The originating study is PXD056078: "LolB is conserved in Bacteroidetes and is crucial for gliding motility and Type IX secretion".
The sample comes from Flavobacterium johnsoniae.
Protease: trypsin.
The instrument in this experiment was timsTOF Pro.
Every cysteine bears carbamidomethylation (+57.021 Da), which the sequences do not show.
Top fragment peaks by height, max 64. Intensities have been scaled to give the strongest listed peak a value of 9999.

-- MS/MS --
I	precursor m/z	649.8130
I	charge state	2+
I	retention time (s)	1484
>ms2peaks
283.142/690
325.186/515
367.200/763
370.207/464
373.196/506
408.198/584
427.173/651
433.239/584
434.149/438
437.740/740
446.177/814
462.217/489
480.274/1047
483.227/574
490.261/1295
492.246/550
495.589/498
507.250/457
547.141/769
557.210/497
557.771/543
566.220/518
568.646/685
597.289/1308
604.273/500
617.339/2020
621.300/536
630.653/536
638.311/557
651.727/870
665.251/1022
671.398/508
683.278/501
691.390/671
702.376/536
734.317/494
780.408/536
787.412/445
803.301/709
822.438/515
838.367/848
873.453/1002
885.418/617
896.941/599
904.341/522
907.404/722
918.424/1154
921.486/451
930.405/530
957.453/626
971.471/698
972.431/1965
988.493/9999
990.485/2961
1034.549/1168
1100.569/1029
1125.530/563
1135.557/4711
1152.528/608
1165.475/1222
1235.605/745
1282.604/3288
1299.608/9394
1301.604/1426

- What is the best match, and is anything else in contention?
  YFDANAHLGYK 99%

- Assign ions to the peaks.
  - 988.493: y9
- 1135.557: y10
- 617.339: y5
- 972.431: b9-NH3
- 480.274: y4
- 665.251: b6-NH3
- 873.453: y8
- 367.200: y3
- 971.471: y9-NH3
- 283.142: a2
- 1152.528: b10

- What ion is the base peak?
  m/z: 988.493 | Ion: y9 | Description: the last 9 residues (DANAHLGYK), charge 1+

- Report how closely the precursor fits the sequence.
  m/z (calc) = 649.8118; error = +1.8 ppm.

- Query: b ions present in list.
  b10.

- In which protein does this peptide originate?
  TonB-dependent receptor (SAMN05444388_10613, A0A1M5PR17), residues 533 to 543; number of other genes with the same peptide: 1.